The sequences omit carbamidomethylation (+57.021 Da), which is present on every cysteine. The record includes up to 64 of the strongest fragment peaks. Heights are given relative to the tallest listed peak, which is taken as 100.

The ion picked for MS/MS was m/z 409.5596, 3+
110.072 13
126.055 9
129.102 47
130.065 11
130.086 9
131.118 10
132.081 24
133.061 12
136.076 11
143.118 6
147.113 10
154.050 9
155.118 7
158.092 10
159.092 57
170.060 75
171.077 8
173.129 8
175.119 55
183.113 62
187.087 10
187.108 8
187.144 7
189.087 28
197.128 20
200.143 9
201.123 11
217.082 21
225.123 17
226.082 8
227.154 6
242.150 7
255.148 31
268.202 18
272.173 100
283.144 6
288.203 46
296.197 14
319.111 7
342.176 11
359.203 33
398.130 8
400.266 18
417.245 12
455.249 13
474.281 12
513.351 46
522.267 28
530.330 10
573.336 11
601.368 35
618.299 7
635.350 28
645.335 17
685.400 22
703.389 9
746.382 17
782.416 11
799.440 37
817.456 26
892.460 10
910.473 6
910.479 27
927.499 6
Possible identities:
1. WIQNGDLKPR (0.99)
Modified residues: none
Elemental formula: C55H87N17O15
Calculated mass: 1225.6568 Da
Matched intensity: 32%
Bonds covered: 7 of 9
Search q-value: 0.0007
Stretches of unproven order: W1-I2, G5-D6
Peak identities:
y2 272.173
imm(W) 159.092
y1 175.119
y4 513.351
y7 799.440
y2-NH3 255.148
y6 685.400
y3 400.266
y8-H2O^2 455.249
y7-NH3 782.416
y1-NH3 158.092
y8-NH3 910.473
y8 927.499

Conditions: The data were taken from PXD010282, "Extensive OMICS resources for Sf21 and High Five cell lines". Species listed for the study: Spodoptera frugiperda and Trichoplusia ni. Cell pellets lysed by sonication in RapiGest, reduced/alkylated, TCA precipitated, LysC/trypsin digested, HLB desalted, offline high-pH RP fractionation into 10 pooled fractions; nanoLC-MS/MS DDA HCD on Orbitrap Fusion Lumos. Experimental condition: strain: Sf21; material: cells; extract: tryptic peptides, high pH reversed-phase prefractionated; method: MaxQuant Andromeda peak list, HCD FTMS. Protease for the digest: trypsin. Peaks come from MaxQuant's processed lists, in which most multiply charged fragments are given as 1+.